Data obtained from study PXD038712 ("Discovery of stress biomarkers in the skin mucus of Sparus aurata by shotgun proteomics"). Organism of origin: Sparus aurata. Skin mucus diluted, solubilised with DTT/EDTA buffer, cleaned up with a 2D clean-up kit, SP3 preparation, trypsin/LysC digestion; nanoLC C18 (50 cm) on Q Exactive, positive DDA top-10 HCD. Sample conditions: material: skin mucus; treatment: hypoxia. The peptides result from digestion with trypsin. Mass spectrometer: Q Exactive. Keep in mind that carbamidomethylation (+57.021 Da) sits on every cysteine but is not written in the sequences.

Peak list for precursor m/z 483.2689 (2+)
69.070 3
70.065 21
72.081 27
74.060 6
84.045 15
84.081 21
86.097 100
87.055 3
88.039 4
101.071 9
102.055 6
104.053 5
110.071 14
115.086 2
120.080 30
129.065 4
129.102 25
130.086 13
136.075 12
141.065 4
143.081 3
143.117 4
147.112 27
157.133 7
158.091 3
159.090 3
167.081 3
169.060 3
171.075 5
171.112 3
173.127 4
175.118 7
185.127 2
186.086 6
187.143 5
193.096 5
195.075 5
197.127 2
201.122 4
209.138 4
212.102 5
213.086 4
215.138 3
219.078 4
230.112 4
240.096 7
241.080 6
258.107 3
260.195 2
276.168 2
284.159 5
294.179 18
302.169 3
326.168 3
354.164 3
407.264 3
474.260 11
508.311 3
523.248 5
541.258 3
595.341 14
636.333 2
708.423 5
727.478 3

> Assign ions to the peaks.
147.11 (y1+), 294.18 (y2+), 407.26 (y3+), 508.31 (y4+), 595.34 (y5+), 708.42 (y6+), 258.11 (b2+), 129.10 (y1-H2O+), 130.09 (y1-NH3+), 276.17 (y2-H2O+), 240.10 (b2-H2O+), 241.08 (b2-NH3+), 354.16 (b3-NH3+), 541.26 (b5-H2O+), 101.07 (a1+), 230.11 (a2+), 474.26 (precursor-H2O++), 173.13 (IS-CO internal), 187.14 (TI-CO internal), 197.13 (TI-H2O internal), 201.12 (IS internal), 215.14 (TI internal), 284.16 (IST-H2O internal), 302.17 (IST internal), 74.06 (immonium T), 84.05 (immonium E-H2O), 84.08 (immonium K-NH3), 86.10 (immonium L/I), 102.06 (immonium E), 120.08 (immonium F)

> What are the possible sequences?
  QEISTIFK	99%

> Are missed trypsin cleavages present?
Missed cleavages: none.

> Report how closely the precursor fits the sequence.
Calc. m/z 483.2687, error +0.3 ppm.

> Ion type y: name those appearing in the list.
y1, y2, y3, y4, y5 and y6.